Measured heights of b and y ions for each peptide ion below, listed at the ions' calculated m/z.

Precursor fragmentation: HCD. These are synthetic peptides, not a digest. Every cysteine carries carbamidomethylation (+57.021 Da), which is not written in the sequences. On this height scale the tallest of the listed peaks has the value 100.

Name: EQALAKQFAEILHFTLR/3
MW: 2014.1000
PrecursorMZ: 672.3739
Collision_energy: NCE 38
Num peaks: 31
175.119 25 y1
258.108 29 b2
288.203 6 y2
329.146 25 b3
337.193 39 y5++
389.251 26 y3
393.735 8 y6++
442.230 4 b4
450.277 2 y7++
513.267 3 b5
514.798 3 y8++
536.319 76 y4
550.317 4 y9++
623.851 4 y10++
641.362 2 b6
673.378 100 y5
687.880 4 y11++
751.928 11 y12++
769.420 7 b7
786.462 64 y6
787.446 31 y13++
843.988 1 y14++
879.507 3 y15++
899.546 31 y7
987.526 3 b9
1028.589 26 y8
1099.626 35 y9
1116.568 6 b10
1229.652 4 b11
1246.694 37 y10
1374.753 16 y11

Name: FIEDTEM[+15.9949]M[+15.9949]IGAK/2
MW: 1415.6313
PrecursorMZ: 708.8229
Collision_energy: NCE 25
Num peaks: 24
147.113 7 y1
218.150 6 y2
261.160 65 b2
275.171 27 y3
388.255 6 y4
390.202 15 b3
456.712 3 y8++
505.229 9 b4
514.225 1 y9++
535.291 7 y5
578.747 16 y10++
606.277 4 b5
635.289 10 y11++
682.326 12 y6
735.320 2 b6
811.369 16 y7
912.417 18 y8
1027.443 45 y9
1029.390 3 b8
1142.474 4 b9
1156.486 100 y10
1199.496 2 b10
1269.570 2 y11
1270.533 3 b11

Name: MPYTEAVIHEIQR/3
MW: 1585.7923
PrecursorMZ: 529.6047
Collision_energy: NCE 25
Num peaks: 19
175.119 3 y1
229.101 5 b2
341.685 11 y5++
392.164 4 b3
398.227 4 y6++
416.262 3 y3
483.280 3 y8++
521.755 2 b9++
545.304 10 y4
547.801 9 y9++
586.276 3 b10++
598.325 31 y10++
679.857 51 y11++
682.363 12 y5
728.383 100 y12++
792.360 2 b7
795.447 10 y6
894.516 4 y7
1195.643 2 y10

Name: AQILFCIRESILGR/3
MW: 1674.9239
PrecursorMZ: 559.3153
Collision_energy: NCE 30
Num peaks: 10
175.119 1 y1
200.103 31 b2
313.187 6 b3
415.746 1 y7++
472.288 2 y8++
552.303 7 y9++
625.837 32 y10++
674.383 2 y6
682.379 64 y11++
738.921 100 y12++

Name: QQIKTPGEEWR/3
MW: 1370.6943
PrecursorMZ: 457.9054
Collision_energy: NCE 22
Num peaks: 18
175.119 4 y1
245.624 2 y3++
257.124 6 b2
310.145 2 y4++
348.706 1 b6++
361.198 26 y2
370.208 1 b3
387.182 74 y6++
437.706 20 y7++
490.241 34 y3
501.754 100 y8++
506.259 1 b9++
558.296 59 y9++
619.283 17 y4
622.325 10 y10++
676.305 29 y5
773.358 35 y6
874.405 10 y7

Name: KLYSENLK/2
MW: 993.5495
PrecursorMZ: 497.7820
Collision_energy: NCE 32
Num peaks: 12
147.113 15 y1
242.186 8 b2
260.197 7 y2
374.240 12 y3
405.250 3 b3
503.282 7 y4
590.314 29 y5
621.324 4 b5
735.367 12 b6
753.378 100 y6
848.451 6 b7
866.462 62 y7

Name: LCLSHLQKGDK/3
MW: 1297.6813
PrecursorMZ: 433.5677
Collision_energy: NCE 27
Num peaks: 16
147.113 6 y1
274.122 16 b2
306.152 1 b5++
319.161 5 y3
344.703 2 y6++
413.233 13 y7++
447.256 3 y4
456.749 21 y8++
513.291 63 y9++
575.315 5 y5
576.795 3 b10++
593.306 100 y10++
611.297 4 b5
688.399 8 y6
825.458 4 y7
912.490 6 y8

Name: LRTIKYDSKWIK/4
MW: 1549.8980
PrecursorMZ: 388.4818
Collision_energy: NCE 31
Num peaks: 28
147.113 50 y1
186.124 1 b3++
223.642 2 y3++
260.197 27 y2
270.192 15 b2
287.689 7 y4++
306.713 4 b5++
331.205 100 y5++
371.240 39 b3
388.245 24 b6++
431.243 9 b10+++
445.758 90 b7++
446.276 94 y3
468.938 3 b11+++
470.250 17 y7++
479.945 3 y11+++
484.324 57 b4
489.274 11 b8++
534.298 6 y8++
553.322 27 b9++
574.371 7 y4
612.419 38 b5
646.362 11 b10++
661.403 9 y5
775.482 3 b6
776.430 8 y6
890.509 6 b7
939.493 5 y7

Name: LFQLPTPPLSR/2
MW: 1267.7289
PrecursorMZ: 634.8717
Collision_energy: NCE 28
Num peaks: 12
261.160 8 b2
285.174 2 y5++
384.224 5 y7++
389.218 45 b3
440.766 1 y8++
502.302 10 b4
504.795 1 y9++
569.341 7 y5
670.388 3 y6
767.441 100 y7
880.525 15 y8
1008.584 5 y9

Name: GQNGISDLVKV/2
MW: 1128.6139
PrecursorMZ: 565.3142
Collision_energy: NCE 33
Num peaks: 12
118.086 8 y1
186.087 80 b2
246.181 100 y2
300.130 8 b3
345.250 18 y3
357.152 9 b4
458.334 14 y4
573.361 10 y5
660.393 78 y6
773.477 14 y7
830.498 40 y8
944.541 85 y9